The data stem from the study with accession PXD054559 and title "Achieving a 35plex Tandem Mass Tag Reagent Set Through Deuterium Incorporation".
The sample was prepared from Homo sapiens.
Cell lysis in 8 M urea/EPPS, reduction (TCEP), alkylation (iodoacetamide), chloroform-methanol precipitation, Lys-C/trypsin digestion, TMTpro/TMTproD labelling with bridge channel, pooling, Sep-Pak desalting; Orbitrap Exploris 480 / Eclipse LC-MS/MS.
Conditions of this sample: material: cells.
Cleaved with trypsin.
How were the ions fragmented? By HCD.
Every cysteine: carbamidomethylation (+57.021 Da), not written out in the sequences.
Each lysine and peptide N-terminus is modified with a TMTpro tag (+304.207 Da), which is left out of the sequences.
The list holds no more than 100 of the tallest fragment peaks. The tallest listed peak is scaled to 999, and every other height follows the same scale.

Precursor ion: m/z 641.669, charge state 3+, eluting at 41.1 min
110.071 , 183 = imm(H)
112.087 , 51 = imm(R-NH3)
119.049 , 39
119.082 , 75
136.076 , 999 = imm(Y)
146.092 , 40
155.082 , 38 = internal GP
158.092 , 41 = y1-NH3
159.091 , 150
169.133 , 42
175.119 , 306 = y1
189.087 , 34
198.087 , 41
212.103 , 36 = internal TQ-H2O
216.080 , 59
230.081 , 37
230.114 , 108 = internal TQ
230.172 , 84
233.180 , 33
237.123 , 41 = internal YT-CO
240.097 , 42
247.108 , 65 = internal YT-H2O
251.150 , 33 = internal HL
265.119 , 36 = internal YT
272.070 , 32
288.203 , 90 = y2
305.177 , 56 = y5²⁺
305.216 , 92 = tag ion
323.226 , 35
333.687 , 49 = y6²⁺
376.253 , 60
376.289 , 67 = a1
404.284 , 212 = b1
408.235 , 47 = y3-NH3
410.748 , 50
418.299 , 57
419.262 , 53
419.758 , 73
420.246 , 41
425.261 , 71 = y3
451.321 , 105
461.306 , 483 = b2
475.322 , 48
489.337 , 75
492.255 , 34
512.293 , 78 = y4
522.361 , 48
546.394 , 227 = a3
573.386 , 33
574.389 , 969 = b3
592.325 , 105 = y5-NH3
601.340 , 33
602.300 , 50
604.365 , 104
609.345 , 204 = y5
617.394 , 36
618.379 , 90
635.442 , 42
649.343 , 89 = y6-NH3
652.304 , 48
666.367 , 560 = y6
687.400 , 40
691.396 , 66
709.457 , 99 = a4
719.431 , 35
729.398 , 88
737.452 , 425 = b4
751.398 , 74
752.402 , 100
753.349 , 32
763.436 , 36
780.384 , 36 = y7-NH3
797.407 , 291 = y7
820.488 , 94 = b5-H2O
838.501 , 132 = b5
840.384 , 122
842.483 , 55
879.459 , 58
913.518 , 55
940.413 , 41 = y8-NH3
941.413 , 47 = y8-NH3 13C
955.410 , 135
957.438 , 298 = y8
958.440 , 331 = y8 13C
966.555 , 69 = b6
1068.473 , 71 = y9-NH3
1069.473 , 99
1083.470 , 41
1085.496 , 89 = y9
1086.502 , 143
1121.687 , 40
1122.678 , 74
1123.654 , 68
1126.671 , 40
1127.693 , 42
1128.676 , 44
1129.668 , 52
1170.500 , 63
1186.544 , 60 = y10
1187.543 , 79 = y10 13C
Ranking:
* VGLYTQCMGPSHLR - very high
Modified residues: only the fixed ones | Calculated mass: 1921.9827 Da | Matched intensity: 69% | Bonds covered: 13 of 13 | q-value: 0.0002 | Species: Homo sapiens